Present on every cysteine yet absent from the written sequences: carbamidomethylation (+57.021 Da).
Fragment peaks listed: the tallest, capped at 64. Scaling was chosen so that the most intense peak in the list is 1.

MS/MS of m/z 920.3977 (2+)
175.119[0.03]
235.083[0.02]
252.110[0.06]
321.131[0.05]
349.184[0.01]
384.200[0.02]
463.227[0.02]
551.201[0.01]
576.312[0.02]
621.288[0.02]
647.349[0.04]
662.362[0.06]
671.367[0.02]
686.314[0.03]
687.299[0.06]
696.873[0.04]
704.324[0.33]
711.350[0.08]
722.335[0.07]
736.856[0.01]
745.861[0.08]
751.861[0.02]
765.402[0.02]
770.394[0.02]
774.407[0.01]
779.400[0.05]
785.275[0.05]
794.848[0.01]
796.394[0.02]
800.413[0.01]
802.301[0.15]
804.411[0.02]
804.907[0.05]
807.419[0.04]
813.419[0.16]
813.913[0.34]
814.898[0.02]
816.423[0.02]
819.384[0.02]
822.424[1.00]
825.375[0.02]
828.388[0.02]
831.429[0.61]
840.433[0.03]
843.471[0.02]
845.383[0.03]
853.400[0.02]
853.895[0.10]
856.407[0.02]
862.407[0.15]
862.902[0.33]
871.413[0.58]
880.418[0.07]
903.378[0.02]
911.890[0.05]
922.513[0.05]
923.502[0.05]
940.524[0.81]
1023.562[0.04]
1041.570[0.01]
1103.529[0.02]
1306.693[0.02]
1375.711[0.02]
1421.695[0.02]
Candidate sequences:
* NHS[Phospho]GSRT[Phospho]PPVALNSSR, probability 0.95
Mods: phosphorylation on S3 and phosphorylation on T7
Formula: C68H116N26O30P2
Bonds covered: 9 of 15
Peak assignments: y1 at 175.119, b2-NH3 at 235.083, b2 at 252.110, b3-H3PO4 at 321.131, y3 at 349.184, y4 at 463.227, y5 at 576.312, b6-H3PO4 at 621.288, y6 at 647.349, y13-H3PO4 2+ at 662.362, y13 2+ at 711.350, y14-H3PO4 2+ at 745.861, y14 2+ at 794.848, b7-H3PO4 at 802.301, y8 at 843.471, prec-H3PO4 2+ at 871.413, prec-NH3 2+ at 911.890, y9-H2O at 922.513, y9-NH3 at 923.502, y9 at 940.524, y10-H3PO4 at 1023.562, y10-H2O at 1103.529, y13 at 1421.695

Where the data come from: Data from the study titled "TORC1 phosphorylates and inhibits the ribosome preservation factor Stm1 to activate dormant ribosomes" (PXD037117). Organisms in this study: Saccharomyces cerevisiae and Homo sapiens. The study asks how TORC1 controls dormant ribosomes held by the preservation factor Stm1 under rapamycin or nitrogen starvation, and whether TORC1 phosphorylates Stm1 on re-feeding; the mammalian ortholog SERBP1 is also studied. Experimental condition: extract: phosphopeptides (Fe(III)-IMAC enrichment). Acquisition instrument: Orbitrap Fusion Lumos.